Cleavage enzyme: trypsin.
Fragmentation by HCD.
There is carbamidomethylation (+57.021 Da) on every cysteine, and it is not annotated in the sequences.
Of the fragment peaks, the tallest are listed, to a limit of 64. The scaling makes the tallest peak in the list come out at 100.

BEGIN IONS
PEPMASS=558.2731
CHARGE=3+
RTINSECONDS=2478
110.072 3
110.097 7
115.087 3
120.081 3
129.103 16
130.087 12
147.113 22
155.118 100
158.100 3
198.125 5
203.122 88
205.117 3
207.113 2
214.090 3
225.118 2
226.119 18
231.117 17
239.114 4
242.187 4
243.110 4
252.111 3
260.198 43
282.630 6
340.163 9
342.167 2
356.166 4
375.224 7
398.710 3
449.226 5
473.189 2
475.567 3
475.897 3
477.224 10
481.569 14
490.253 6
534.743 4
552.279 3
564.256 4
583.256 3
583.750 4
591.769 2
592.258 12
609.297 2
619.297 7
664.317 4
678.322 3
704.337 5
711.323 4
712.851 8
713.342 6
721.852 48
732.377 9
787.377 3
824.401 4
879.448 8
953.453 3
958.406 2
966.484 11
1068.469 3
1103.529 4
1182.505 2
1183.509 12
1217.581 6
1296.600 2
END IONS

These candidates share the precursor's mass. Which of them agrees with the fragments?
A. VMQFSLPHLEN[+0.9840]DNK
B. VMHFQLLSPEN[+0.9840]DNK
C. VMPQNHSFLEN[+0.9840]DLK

VMPQNHSFLEN[+0.9840]DLK, labeled C. Totals of matched b and y ions: 4 for A, 4 for B and 15 for C.

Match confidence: secure, 99%
Interpreted peaks:
110.072 → imm. H
120.081 → imm. F
129.103 → y1-H2O
130.087 → y1-NH3
147.113 → y1
198.125 → int PQ-CO
203.122 → a2
226.119 → int PQ
231.117 → b2
242.187 → y2-H2O
243.110 → int QN
252.111 → int NH
260.198 → y2
340.163 → int PQN
375.224 → y3
473.189 → int LEN[+0.9840]D
477.224 → int PQNH
481.569 → y12+++
490.253 → y4
552.279 → y9++
564.256 → int PQNHS
609.297 → y10++
619.297 → y5
664.317 → y11-H2O++
711.323 → int PQNHSF
712.851 → y12-H2O++
713.342 → y12-NH3++
721.852 → y12++
732.377 → y6
787.377 → y13++
879.448 → y7
966.484 → y8
1103.529 → y9
1217.581 → y10